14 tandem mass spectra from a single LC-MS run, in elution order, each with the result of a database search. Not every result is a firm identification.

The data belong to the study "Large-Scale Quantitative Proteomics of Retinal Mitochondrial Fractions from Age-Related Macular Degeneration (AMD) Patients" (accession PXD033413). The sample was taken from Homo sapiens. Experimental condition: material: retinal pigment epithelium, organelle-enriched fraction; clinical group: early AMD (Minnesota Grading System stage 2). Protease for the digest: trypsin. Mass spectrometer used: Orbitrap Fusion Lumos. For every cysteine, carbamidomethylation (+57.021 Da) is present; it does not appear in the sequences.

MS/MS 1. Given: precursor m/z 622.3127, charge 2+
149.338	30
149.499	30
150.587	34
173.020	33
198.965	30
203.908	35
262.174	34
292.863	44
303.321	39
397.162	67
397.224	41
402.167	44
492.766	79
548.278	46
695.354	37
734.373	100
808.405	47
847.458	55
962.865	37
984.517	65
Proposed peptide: MQHLSEGTKGR, 0.90
Mods: none
What each peak is:
397.162	b3
492.766	y9^2+
548.278	y10-NH3^2+
734.373	y7
847.458	y8
984.517	y9

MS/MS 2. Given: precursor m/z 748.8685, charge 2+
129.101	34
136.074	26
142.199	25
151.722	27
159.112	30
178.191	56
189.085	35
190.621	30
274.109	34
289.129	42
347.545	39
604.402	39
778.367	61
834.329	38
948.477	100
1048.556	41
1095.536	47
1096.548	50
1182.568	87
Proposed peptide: VSQSFGLQTTSADR, 0.90
Mods: none
What each peak is:
159.112	a2
778.367	y7
948.477	b9
1095.536	y10
1096.548	y10 M+1
1182.568	y11

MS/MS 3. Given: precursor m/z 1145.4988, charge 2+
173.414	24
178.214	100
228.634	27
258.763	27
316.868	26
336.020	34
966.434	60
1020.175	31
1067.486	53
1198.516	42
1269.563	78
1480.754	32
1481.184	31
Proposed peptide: SSAQSAESSSVAMTPTYMDSPR, 0.60
What each peak is:
966.434	y8
1067.486	y9
1198.516	y10
1269.563	y11

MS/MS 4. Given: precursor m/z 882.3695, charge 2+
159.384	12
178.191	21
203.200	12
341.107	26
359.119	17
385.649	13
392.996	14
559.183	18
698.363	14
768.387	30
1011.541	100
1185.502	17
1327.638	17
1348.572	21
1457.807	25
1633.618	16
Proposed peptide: ADAGTYTCMAENQFGK, 0.60
What each peak is:
1185.502	y10
1348.572	y11

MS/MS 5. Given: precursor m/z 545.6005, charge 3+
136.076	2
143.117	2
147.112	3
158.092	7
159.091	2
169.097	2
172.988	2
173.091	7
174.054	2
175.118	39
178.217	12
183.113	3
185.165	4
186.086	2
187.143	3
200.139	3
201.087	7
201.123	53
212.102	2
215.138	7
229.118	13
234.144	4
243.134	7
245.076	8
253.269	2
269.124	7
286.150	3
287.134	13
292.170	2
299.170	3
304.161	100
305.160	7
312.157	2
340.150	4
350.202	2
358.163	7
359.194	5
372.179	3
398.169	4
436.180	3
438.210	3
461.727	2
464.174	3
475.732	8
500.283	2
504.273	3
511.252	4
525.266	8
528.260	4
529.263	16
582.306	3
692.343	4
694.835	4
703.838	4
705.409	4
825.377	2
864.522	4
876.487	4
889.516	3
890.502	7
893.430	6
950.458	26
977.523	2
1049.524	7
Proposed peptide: DLEDIVGGGEYKPDK, 0.99
Mods: none
What each peak is:
136.076	immonium Y
147.112	y1
201.123	a2
229.118	b2
340.150	b3-H2O
358.163	b3
359.194	y3
438.210	y8-H2O^2+
475.732	y9^2+
525.266	y10^2+
694.835	y13-H2O^2+
703.838	y13^2+
893.430	y8
950.458	y9
1049.524	y10

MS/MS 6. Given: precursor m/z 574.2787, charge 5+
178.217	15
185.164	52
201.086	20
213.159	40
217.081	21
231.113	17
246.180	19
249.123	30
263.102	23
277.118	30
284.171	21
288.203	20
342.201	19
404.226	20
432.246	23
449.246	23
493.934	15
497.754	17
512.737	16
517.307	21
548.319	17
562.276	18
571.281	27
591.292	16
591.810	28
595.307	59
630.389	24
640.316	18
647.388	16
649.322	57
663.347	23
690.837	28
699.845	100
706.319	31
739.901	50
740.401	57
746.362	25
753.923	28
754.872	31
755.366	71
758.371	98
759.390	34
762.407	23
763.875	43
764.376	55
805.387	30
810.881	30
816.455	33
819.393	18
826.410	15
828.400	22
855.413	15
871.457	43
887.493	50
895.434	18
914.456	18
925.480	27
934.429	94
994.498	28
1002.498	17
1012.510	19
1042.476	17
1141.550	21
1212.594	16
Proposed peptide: VPTHIVDYSEAEQTDEELREEIHK, 0.99
Mods: none
What each peak is:
284.171	y2
497.754	b9-H2O^2+
548.319	b5
562.276	b10-H2O^2+
571.281	b10^2+
591.810	y9^2+
640.316	y10-H2O^2+
647.388	b6
649.322	y10^2+
663.347	internal-PTHIVD
690.837	y11-H2O^2+
699.845	y11^2+
754.872	y12-H2O^2+
755.366	y12-NH3^2+
762.407	b7
763.875	y12^2+
764.376	y12^2+ M+1
819.393	y13-H2O^2+
828.400	y13^2+
925.480	b8
994.498	b9-H2O
1012.510	b9
1141.550	b10
1212.594	b11

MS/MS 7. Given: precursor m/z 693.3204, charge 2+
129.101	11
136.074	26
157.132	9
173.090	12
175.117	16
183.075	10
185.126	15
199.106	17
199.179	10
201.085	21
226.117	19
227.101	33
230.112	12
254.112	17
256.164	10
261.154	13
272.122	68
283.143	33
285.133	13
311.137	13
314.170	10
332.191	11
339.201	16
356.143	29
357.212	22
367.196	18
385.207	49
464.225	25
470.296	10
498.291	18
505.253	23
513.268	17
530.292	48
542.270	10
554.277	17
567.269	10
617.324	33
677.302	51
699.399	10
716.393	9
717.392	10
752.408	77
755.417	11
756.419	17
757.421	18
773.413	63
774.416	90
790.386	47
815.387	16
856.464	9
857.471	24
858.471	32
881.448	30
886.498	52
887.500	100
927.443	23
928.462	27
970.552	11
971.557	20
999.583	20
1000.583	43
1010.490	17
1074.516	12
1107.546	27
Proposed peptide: YDPEEPIYFGR, 0.90
Mods: none
What each peak is:
136.074	immonium Y
175.117	y1
542.270	y4
554.277	y9^2+
752.408	y6
881.448	y7
1010.490	y8
1107.546	y9
Probable second peptide in the scan: EAALILGVSPTANK, charge 2, m/z 692.39; its peaks: b2 201.085, y2 261.154, b3 272.122, y3 332.191, b4 385.207, b5 498.291, y5 530.292, y6 617.324, y7 716.393, y8 773.413, y9 886.498, y10 999.583

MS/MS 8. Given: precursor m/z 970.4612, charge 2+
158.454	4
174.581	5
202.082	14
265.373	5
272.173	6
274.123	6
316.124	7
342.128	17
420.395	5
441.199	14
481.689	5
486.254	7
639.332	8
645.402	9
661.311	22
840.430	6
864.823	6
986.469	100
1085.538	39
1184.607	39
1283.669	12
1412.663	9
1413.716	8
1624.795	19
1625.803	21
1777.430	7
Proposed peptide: NSNPDEVVVPLDSMGNPR, 0.90
Mods: none
What each peak is:
202.082	b2
272.173	y2
316.124	b3
342.128	internal-PDE
441.199	internal-PDEV
639.332	internal-PDEVVV
661.311	y6
986.469	y9
1085.538	y10
1184.607	y11
1283.669	y12
1624.795	y15
1625.803	y15 M+1

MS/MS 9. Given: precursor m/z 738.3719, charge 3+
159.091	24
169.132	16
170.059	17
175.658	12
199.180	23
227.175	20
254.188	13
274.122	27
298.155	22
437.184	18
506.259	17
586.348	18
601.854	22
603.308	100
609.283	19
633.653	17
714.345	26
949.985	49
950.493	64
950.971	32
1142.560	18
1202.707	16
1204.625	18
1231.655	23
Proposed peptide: IIFPQDEPSDLNLQPGNSTK, 0.60
What each peak is:
199.180	a2
227.175	b2
506.259	y5
603.308	y6
714.345	y7-NH3

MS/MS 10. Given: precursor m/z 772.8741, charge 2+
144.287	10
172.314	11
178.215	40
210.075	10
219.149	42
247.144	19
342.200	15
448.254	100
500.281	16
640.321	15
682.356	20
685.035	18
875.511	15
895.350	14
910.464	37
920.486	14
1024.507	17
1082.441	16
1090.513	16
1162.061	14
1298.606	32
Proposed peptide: VFDCIEVYAPGFK, 0.90
Mods: only the fixed ones
What each peak is:
219.149	a2
247.144	b2
342.200	internal-IEV
448.254	y4
682.356	y6
910.464	y8
1298.606	y11

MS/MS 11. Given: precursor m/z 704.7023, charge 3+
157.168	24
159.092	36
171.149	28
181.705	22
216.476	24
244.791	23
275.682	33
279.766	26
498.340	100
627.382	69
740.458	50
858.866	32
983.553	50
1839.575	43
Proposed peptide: VVTVSQEAEWDQIEPLLR, 0.60
What each peak is:
159.092	immonium W
171.149	a2
498.340	y4
627.382	y5
740.458	y6
983.553	y8

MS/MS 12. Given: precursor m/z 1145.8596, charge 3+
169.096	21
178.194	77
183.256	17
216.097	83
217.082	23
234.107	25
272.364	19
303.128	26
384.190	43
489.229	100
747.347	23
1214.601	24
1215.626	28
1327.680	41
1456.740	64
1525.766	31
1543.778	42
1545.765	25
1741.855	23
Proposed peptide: LITSFLELHCLESPTELSQSSDSEAGDPASQS, 0.60
What each peak is:
169.096	internal-PA
216.097	y2-H2O
217.082	y2-NH3
234.107	y2
303.128	y3-H2O
489.229	y5
1214.601	b10
1327.680	b11
1456.740	b12
1525.766	b13-H2O
1543.778	b13
1741.855	b15

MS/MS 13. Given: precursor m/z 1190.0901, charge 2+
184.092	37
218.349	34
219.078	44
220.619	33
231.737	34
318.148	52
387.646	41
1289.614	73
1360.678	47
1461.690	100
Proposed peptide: SMVILTSSVTAGTAEEFTYIMK, 0.60
What each peak is:
219.078	b2
318.148	b3
1289.614	y11
1461.690	y13

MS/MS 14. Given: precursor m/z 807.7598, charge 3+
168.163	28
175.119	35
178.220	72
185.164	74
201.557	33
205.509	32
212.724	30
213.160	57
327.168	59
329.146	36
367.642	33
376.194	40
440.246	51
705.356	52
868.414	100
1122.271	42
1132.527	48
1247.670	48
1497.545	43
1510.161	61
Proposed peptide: LVLFPTQILYTTYYESISNR, 0.90
Mods: none
What each peak is:
175.119	y1
185.164	a2
213.160	b2
327.168	internal-PTQ
376.194	y3
705.356	y6
868.414	y7
1132.527	y9